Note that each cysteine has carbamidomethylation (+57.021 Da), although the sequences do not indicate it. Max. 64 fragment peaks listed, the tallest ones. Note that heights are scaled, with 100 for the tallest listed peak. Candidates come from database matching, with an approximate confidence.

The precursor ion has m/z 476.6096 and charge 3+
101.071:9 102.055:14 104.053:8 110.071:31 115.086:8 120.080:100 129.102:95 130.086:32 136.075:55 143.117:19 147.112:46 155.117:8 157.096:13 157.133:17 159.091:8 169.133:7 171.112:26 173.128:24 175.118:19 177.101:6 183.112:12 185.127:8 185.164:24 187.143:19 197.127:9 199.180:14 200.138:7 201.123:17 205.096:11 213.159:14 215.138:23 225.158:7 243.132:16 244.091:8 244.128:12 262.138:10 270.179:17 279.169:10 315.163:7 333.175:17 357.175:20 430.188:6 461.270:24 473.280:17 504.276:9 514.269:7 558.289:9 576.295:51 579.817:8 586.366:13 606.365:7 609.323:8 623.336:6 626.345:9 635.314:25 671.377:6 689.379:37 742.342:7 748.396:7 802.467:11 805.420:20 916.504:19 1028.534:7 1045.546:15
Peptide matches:
1. IGVIENLLDKADK | 0.99
Formula: C63H110N16O21
Theoretical neutral mass: 1426.8031 Da
Mass error: +2.7 ppm
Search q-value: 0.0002
Neutral mass: 1426.807 Da
Assignments:
y1 147.112
y2 262.138
y3 333.175
y4 461.270
y5 576.295
y6 689.379
y7 802.467
y8 916.504
y9 1045.546
y10++ 579.817
b2 171.112
b3 270.179
b6 626.345
y1-H2O 129.102
y1-NH3 130.086
y2-H2O 244.128
y3-H2O 315.163
y5-H2O 558.289
y9-H2O++ 514.269
b6-NH3 609.323
a2 143.117
internal IEN 357.175
internal DKAD 430.188
Imm-E 102.055

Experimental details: Protease used: trypsin. Mass spectrometer Q Exactive Plus, fragmentation HCD.